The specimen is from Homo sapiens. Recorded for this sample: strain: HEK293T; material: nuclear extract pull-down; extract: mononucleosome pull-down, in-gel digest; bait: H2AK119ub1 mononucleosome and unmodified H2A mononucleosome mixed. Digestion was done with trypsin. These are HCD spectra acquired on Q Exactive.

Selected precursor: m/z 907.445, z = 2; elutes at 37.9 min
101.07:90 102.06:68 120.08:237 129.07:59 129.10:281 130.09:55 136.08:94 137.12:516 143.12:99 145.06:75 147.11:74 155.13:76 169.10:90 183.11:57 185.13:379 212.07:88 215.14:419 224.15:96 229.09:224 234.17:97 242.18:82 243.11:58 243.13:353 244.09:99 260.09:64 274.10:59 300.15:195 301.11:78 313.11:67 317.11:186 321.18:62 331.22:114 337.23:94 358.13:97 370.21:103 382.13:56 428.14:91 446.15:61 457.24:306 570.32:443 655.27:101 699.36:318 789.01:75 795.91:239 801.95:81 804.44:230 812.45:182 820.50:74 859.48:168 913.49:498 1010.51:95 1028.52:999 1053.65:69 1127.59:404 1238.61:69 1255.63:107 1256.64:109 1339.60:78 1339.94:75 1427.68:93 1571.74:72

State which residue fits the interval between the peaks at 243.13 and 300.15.
Between the peaks lies a gap of 57.02, matching glycine (G), for which the residue mass is 57.02.

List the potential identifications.
1. IEGSGDQVDTLELSGGAR(+10.01): 99%

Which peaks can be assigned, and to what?
101.07	Imm-Q
102.06	Imm-E
129.07	internal-GA
145.06	internal-GS
185.13	y1
215.14	a2
243.13	b2
244.09	internal-DQ
260.09	internal-SGD
274.10	internal-EGS
300.15	b3
301.11	internal-GDQ
317.11	internal-GSGD
370.21	y4
457.24	y5
570.32	y6
699.36	y7
812.45	y8
913.49	y9
1010.51	y10-H2O
1028.52	y10
1127.59	y11
1238.61	y12-NH3
1255.63	y12
1256.64	y12 13C
1427.68	y14
1571.74	y16

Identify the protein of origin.
Dynamin-2 (DNM2, P50570), residues 344 to 361.

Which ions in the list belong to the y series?
y1, y4, y5, y6, y7, y8, y9, y10, y11, y12, y14 and y16.